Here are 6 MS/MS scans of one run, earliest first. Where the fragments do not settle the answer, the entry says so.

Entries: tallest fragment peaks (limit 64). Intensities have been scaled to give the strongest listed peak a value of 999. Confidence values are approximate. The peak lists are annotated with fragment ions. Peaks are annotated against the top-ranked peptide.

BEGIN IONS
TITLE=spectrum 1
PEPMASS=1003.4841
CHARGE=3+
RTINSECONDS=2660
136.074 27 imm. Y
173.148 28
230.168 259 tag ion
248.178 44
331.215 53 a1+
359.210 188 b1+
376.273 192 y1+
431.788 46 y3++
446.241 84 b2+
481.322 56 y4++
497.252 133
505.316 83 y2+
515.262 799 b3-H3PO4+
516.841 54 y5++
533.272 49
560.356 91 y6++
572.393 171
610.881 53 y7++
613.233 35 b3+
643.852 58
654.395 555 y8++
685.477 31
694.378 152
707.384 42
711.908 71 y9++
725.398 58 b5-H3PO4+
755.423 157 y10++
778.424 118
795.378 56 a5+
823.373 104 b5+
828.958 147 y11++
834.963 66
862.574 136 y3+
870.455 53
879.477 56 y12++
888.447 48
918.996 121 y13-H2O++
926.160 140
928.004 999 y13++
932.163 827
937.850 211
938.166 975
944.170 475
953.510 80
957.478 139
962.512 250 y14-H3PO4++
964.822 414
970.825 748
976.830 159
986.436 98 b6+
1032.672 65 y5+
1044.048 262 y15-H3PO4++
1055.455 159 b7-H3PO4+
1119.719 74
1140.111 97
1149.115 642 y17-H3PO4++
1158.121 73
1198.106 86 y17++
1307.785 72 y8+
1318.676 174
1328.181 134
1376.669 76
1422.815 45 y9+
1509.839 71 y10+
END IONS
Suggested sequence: [TMT6plex]-ESS[Phospho]PLYS[Phospho]PTFSDSTSAVK[TMT6plex]EK[TMT6plex] isolated at M+1 (high)
Formula: C118[13C]12H208N25[15N]3O48P2 | Order not shown by the fragments: P4-L5

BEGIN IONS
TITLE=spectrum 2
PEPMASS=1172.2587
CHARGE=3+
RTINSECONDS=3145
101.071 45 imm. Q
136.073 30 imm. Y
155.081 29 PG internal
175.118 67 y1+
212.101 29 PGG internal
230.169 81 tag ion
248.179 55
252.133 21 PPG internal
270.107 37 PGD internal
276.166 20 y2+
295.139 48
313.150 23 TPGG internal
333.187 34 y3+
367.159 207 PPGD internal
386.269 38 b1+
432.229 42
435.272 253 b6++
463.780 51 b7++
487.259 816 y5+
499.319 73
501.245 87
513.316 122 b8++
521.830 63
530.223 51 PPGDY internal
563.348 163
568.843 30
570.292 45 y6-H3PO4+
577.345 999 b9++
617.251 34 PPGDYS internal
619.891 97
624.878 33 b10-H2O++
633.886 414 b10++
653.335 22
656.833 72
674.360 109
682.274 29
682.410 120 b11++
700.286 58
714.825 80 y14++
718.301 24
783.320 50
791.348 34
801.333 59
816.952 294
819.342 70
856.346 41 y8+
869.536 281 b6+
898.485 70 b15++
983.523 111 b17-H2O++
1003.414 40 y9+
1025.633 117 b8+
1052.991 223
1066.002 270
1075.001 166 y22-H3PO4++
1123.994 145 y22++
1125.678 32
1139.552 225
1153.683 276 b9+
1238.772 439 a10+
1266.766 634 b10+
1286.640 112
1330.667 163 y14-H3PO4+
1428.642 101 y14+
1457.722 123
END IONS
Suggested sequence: [TMT6plex]-RVVLGDGVQLPPGDYSTTPGGTLFSTT[Phospho]PGGTR isolated at M+2 (fairly high)
Formula: C148[13C]4H244N40[15N]O52P | Order not shown by the fragments: V2-D6, P12-Y15, S16-T18, P19-L23, S25-T27, P28-G29

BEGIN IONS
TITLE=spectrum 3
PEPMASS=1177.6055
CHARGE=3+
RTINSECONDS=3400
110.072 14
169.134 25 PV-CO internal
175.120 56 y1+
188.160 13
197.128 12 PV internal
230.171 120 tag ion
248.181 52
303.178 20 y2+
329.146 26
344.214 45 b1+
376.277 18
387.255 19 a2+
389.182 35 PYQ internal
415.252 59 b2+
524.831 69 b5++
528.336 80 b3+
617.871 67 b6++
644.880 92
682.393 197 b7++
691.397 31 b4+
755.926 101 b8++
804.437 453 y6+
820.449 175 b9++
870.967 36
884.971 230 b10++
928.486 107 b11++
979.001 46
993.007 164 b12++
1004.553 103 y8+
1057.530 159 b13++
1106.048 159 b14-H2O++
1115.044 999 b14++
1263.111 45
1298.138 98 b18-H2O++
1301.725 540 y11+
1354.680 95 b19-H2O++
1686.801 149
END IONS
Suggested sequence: [TMT6plex]-NALYK[TMT6plex]WEFEESEEDPVTSIPYQLQR isolated at M+1 (high)
Formula: C155[13C]8H243N35[15N]2O50 | Order not shown by the fragments: P15-T17, S18-I19, P20-L23

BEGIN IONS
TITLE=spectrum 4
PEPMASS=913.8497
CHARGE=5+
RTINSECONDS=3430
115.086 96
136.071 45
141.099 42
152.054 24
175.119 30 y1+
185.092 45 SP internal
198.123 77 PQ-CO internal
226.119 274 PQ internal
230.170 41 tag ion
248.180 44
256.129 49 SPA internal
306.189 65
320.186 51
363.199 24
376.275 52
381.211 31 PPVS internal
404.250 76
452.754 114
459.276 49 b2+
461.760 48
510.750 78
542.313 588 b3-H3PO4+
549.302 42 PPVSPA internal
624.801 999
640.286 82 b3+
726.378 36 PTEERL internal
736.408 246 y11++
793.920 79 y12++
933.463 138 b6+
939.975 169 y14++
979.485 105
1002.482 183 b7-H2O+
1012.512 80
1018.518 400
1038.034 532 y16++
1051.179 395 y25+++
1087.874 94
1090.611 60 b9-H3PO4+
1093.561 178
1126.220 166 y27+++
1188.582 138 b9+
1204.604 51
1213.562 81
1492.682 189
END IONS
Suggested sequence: [TMT6plex]-TQT[Phospho]PPVSPAPQPTEERLPSS[Phospho]PVYEDAASFK[TMT6plex]AELSYR isolated at M+1 (medium)

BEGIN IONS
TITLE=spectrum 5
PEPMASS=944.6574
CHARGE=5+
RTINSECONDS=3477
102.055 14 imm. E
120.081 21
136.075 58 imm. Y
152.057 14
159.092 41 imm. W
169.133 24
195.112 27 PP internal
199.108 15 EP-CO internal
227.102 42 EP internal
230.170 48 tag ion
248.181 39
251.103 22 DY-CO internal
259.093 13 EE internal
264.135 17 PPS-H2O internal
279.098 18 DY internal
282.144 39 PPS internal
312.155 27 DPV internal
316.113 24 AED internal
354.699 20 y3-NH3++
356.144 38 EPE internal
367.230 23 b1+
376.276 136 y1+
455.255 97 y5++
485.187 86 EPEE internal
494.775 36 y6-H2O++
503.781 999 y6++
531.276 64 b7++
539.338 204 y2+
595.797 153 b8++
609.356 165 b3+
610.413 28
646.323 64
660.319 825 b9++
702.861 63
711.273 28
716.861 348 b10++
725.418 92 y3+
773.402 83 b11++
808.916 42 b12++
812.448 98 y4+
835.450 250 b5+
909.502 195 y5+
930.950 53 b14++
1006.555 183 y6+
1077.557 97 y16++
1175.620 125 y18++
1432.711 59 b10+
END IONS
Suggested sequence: [TMT6plex]-HLEPEPEEEIIAEDYDDDPVDYEATRLEGLPPSWYK[TMT6plex] isolated at M+1 (high)
Formula: C207[13C]8H315N45[15N]2O72 | Order not shown by the fragments: L2-E3, P4-E5, P6-E7, E13-D14, Y15-D18, P19-V20, D21-L30

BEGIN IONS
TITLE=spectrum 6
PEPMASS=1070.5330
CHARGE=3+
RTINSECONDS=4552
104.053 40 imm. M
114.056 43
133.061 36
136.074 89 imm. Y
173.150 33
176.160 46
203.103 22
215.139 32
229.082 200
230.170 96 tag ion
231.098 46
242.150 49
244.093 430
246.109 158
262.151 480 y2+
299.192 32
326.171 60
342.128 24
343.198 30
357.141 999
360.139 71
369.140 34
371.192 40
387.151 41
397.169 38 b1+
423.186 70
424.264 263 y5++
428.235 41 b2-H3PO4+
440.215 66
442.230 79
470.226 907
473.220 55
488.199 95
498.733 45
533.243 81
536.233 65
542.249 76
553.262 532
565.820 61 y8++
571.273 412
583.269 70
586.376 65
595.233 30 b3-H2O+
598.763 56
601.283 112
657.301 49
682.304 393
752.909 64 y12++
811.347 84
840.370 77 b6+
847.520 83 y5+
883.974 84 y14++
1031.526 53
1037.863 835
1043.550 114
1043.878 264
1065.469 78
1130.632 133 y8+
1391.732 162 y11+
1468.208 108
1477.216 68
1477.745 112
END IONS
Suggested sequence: [TMT6plex]-S[Phospho]ESGGLGVSMVEYVLSSSPADK[TMT6plex]LDSR isolated at M+1 (fairly high)
Formula: C128[13C]8H225N32[15N]2O50PS | Order not shown by the fragments: E2-L6, G7-E12, Y13-V14, P19-D21, K22-D24, S25-R26

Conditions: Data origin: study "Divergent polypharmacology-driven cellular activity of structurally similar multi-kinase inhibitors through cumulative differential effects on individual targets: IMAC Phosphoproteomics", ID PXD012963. The sample originates from Homo sapiens. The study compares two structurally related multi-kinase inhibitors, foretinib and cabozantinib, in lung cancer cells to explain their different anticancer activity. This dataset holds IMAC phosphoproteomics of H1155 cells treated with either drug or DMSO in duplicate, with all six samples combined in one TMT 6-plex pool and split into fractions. Sample conditions: strain: NCI-H1155; material: cells; health: lung cancer cell line; dose: 1 µM; time: 3 h; extract: IMAC phosphopeptide enrichment; tmt channels: DMSO vehicle, foretinib, cabozantinib (duplicates each). Digestion of the proteins employed trypsin. Instrument of acquisition: Q Exactive.